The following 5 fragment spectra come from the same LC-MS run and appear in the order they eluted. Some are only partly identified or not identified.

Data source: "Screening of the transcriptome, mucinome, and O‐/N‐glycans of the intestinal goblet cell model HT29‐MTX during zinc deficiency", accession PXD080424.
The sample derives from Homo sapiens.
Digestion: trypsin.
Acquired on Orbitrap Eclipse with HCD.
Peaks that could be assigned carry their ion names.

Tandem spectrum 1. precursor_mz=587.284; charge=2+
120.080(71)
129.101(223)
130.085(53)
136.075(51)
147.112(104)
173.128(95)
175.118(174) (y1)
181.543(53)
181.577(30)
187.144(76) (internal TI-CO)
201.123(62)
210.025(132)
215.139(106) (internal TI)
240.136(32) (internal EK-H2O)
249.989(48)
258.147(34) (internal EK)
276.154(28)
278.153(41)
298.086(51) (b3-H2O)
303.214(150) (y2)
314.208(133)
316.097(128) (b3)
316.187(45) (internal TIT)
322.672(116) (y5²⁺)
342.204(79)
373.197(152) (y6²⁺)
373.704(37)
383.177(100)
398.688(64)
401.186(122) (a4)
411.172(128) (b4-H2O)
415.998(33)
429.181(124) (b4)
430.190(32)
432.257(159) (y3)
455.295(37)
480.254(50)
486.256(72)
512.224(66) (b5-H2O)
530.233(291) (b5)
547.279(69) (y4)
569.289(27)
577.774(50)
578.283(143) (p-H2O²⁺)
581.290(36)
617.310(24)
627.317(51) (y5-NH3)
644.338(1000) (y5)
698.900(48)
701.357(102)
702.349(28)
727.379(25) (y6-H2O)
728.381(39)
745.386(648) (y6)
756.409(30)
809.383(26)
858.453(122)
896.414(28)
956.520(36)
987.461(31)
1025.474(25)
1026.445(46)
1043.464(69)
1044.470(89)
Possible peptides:
#1 C(+39.99)ATITPDEKR, probability 75%
Precursor neutral mass: 1172.553 Da

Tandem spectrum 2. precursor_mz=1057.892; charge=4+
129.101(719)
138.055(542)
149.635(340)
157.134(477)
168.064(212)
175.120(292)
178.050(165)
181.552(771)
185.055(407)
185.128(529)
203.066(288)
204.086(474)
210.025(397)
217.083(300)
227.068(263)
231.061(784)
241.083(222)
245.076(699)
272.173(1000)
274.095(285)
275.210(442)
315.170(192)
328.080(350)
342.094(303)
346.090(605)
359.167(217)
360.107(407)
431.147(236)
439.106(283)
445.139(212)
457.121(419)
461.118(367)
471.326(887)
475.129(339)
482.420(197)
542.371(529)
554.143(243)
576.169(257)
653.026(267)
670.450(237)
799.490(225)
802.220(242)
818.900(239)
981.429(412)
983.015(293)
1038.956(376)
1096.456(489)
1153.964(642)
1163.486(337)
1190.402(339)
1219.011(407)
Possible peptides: none found
Precursor neutral mass: 4227.539 Da

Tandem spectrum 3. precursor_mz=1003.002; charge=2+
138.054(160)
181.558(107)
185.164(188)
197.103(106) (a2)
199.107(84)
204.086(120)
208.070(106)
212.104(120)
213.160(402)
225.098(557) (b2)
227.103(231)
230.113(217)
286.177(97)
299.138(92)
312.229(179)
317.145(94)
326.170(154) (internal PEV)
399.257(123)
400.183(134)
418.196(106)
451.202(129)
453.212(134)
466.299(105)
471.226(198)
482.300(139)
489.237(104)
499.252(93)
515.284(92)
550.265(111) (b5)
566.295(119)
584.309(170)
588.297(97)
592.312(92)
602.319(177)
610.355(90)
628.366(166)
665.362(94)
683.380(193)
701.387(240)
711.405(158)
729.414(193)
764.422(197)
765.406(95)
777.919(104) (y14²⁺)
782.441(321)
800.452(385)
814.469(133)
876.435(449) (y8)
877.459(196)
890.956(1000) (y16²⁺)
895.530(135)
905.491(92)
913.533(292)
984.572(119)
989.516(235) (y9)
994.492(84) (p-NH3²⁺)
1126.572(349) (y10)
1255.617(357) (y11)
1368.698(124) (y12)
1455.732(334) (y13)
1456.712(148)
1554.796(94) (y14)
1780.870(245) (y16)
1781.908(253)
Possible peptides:
#1 SHPEVSIEHLGQVVQCSR, probability 90%
Molecular formula: C84H137N27O28S
Protein's organism: Homo sapiens
Precursor neutral mass: 2003.989 Da

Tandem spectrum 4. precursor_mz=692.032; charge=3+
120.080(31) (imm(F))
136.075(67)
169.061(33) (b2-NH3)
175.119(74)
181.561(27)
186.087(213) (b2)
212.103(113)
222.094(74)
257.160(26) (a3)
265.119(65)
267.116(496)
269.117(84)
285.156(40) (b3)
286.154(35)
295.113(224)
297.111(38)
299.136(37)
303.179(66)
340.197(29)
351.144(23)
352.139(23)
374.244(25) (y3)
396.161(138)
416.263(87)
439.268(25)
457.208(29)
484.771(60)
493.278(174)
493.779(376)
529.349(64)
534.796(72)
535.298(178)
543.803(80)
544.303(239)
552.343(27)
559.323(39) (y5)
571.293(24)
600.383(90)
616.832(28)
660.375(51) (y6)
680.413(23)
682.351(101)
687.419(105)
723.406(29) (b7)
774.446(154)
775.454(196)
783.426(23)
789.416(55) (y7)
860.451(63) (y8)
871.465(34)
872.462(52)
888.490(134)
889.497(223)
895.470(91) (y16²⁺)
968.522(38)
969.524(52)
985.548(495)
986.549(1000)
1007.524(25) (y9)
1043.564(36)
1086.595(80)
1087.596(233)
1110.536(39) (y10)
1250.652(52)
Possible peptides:
#1 ANVPNKVIQCFAETGQVQK, probability 90%
Molecular formula: C90H148N26O28S
Protein's organism: Homo sapiens
Precursor neutral mass: 2073.074 Da

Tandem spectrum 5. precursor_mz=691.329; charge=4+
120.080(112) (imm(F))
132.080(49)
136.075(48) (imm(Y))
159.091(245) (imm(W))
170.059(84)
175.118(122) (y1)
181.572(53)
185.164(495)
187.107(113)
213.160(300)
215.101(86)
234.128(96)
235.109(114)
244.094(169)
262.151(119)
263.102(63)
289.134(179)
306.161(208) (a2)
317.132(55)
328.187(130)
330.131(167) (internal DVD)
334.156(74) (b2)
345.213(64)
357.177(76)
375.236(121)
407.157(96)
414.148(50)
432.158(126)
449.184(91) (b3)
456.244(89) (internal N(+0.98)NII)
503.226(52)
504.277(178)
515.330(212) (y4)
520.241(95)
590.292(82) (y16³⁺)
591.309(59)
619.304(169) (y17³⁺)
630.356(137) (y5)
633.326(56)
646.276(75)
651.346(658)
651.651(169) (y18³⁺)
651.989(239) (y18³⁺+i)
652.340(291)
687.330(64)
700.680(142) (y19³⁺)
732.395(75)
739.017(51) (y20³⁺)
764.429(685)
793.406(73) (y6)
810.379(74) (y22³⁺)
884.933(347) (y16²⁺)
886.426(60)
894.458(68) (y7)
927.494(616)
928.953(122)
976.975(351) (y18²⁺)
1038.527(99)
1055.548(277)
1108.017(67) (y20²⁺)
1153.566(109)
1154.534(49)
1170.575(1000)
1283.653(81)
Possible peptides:
#1 WFDVDFPSPGPHGGDKETYN(+0.98)NIIR, probability 95%
Molecular formula: C126H176N32O39
Protein's organism: Homo sapiens
Precursor neutral mass: 2761.287 Da